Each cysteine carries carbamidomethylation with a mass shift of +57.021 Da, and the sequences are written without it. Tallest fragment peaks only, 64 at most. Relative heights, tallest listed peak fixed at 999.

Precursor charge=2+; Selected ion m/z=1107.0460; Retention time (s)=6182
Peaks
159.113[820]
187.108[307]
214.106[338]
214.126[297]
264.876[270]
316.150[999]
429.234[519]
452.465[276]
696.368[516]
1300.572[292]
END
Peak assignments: 696.368 y6, 187.108 b2, 316.150 b3, 429.234 b4, 159.113 a2
Ranking: {"SVELIELEESTATDYGITSR": 0.60}

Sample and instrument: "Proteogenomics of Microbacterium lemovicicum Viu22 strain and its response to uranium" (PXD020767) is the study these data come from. Source organism: Microbacterium sp. LEw-1055. Experimental condition: strain: Viu22. Digested with trypsin. Measured on Q Exactive HF.